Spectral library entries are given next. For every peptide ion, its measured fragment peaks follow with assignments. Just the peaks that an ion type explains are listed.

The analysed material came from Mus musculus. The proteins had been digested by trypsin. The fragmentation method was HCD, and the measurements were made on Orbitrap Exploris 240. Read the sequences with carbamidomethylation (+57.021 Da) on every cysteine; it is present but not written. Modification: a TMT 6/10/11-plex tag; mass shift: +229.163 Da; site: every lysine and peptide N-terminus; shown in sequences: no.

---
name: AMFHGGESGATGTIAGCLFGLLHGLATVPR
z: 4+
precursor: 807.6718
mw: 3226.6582
msms:
  - {mz: 110.071, intensity: 1000, label: "Imm-H"}
  - {mz: 120.081, intensity: 339, label: "Imm-F"}
  - {mz: 230.170, intensity: 282, label: "intact tag"}
  - {mz: 272.172, intensity: 286, label: "y2"}
  - {mz: 358.691, intensity: 290, label: "b4^2"}
  - {mz: 387.201, intensity: 302, label: "b5^2"}
  - {mz: 415.713, intensity: 424, label: "b6^2"}
  - {mz: 425.748, intensity: 171, label: "y8^2"}
  - {mz: 432.248, intensity: 257, label: "b2"}
  - {mz: 480.233, intensity: 613, label: "b7^2"}
  - {mz: 514.744, intensity: 257, label: "b8-H2O^2"}
  - {mz: 543.255, intensity: 456, label: "b9-H2O^2"}
  - {mz: 543.324, intensity: 237, label: "y5"}
  - {mz: 552.259, intensity: 434, label: "b9^2"}
  - {mz: 579.316, intensity: 687, label: "b3"}
  - {mz: 587.779, intensity: 430, label: "b10^2"}
  - {mz: 638.305, intensity: 190, label: "b11^2"}
  - {mz: 708.332, intensity: 621, label: "b13-H2O^2"}
  - {mz: 713.430, intensity: 661, label: "y7"}
  - {mz: 716.375, intensity: 292, label: "b4"}
  - {mz: 717.337, intensity: 279, label: "b13^2"}
  - {mz: 833.458, intensity: 184, label: "y8-NH3"}
  - {mz: 850.488, intensity: 733, label: "y8"}
  - {mz: 963.571, intensity: 397, label: "y9"}
  - {mz: 1133.677, intensity: 431, label: "y11"}
  - {mz: 1280.747, intensity: 456, label: "y12"}
Match confidence: very strong, 99%

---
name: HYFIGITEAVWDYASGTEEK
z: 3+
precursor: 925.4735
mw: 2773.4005
msms:
  - {mz: 110.071, intensity: 616, label: "Imm-H"}
  - {mz: 120.081, intensity: 503, label: "Imm-F"}
  - {mz: 136.076, intensity: 772, label: "Imm-Y"}
  - {mz: 159.091, intensity: 251, label: "Imm-W"}
  - {mz: 230.170, intensity: 1000, label: "intact tag"}
  - {mz: 376.275, intensity: 823, label: "y1"}
  - {mz: 424.237, intensity: 193, label: "b5^2"}
  - {mz: 505.318, intensity: 342, label: "y2"}
  - {mz: 522.298, intensity: 281, label: "b7-H2O^2"}
  - {mz: 530.294, intensity: 133, label: "b2"}
  - {mz: 586.818, intensity: 184, label: "b8-H2O^2"}
  - {mz: 631.341, intensity: 134, label: "b9^2"}
  - {mz: 631.843, intensity: 197, label: "b9^2+i"}
  - {mz: 677.361, intensity: 191, label: "b3"}
  - {mz: 790.451, intensity: 404, label: "b4"}
  - {mz: 792.429, intensity: 247, label: "y5"}
  - {mz: 847.465, intensity: 340, label: "b5"}
  - {mz: 879.464, intensity: 301, label: "y6"}
  - {mz: 960.548, intensity: 251, label: "b6"}
  - {mz: 1261.678, intensity: 182, label: "b9"}
Match confidence: very strong, 99%

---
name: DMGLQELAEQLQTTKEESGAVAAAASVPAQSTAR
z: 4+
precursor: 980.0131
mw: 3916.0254
msms:
  - {mz: 175.119, intensity: 66, label: "y1"}
  - {mz: 201.087, intensity: 77, label: "int(AE)"}
  - {mz: 230.170, intensity: 110, label: "intact tag"}
  - {mz: 240.098, intensity: 46, label: "int(QE-H2O)"}
  - {mz: 242.150, intensity: 46, label: "int(LQ)"}
  - {mz: 258.108, intensity: 94, label: "int(QE)"}
  - {mz: 533.259, intensity: 60, label: "b3"}
  - {mz: 544.286, intensity: 225, label: "y5-H2O"}
  - {mz: 646.343, intensity: 134, label: "b4"}
  - {mz: 730.383, intensity: 1000, label: "y7"}
  - {mz: 774.401, intensity: 160, label: "b5"}
  - {mz: 829.453, intensity: 164, label: "y8"}
  - {mz: 903.444, intensity: 426, label: "b6"}
  - {mz: 916.483, intensity: 318, label: "y9"}
  - {mz: 987.521, intensity: 259, label: "y10"}
  - {mz: 1016.528, intensity: 271, label: "b7"}
  - {mz: 1058.556, intensity: 192, label: "y11"}
  - {mz: 1073.086, intensity: 61, label: "b15^2"}
  - {mz: 1087.565, intensity: 180, label: "b8"}
  - {mz: 1129.596, intensity: 147, label: "y12"}
  - {mz: 1137.602, intensity: 46, label: "b16^2"}
  - {mz: 1200.635, intensity: 102, label: "y13"}
  - {mz: 1216.608, intensity: 146, label: "b9"}
  - {mz: 1309.675, intensity: 124, label: "b20^2"}
  - {mz: 1344.668, intensity: 84, label: "b10"}
  - {mz: 1345.664, intensity: 91, label: "b10+i"}
  - {mz: 1457.750, intensity: 51, label: "b11"}
Match confidence: very strong, 99%